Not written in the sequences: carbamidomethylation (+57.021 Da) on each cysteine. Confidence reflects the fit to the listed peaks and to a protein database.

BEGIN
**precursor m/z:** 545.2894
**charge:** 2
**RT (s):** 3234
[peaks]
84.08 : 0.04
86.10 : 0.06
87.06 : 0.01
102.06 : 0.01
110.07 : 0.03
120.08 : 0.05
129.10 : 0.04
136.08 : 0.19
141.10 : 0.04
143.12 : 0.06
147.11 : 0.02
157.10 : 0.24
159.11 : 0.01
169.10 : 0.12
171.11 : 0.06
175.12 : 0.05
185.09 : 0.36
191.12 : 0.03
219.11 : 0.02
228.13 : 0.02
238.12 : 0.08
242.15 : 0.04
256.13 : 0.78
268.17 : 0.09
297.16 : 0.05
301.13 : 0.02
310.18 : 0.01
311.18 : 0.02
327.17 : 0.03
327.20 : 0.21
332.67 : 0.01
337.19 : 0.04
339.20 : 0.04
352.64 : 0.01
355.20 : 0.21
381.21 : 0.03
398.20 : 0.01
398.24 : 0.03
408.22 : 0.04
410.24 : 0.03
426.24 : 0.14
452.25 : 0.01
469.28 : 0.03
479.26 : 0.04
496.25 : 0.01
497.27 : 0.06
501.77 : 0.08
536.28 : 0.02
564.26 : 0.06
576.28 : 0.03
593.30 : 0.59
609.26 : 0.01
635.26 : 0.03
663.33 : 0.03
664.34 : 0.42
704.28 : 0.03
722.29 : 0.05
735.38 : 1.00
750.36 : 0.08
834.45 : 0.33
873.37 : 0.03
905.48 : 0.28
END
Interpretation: SPAVAAPAYSR
Match confidence: firm
PTMs: none
Chemical formula: C48H76N14O15
Share of listed intensity explained: 88%
Protein's organism: Homo sapiens
Neutral mass: 1088.564 Da
Order not shown by the fragments: A8-S10
Assigned peaks: 136.08 = Y immonium, 141.10 = int. PA-CO, 143.12 = int. AV-CO, 157.10 = a2, 169.10 = int. PA, 171.11 = int. AV, 175.12 = y1, 185.09 = b2, 228.13 = a3, 238.12 = b3-H2O, 242.15 = int. AVA, 256.13 = b3, 268.17 = int. PAV, 297.16 = y5^2, 327.20 = a4, 332.67 = y6^2, 337.19 = b4-H2O, 339.20 = int. PAVA, 355.20 = b4, 398.24 = a5, 408.22 = b5-H2O, 410.24 = int. PAVAA, 426.24 = b5, 469.28 = a6, 479.26 = b6-H2O, 496.25 = y4, 497.27 = b6, 501.77 = y10^2, 536.28 = p-H2O^2, 576.28 = y5-NH3, 593.30 = y5, 664.34 = y6, 735.38 = y7, 834.45 = y8, 905.48 = y9

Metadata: Taxonomy: Homo sapiens. Experimental condition: material: glioblastoma cell line cells. How were the ions fragmented? By HCD.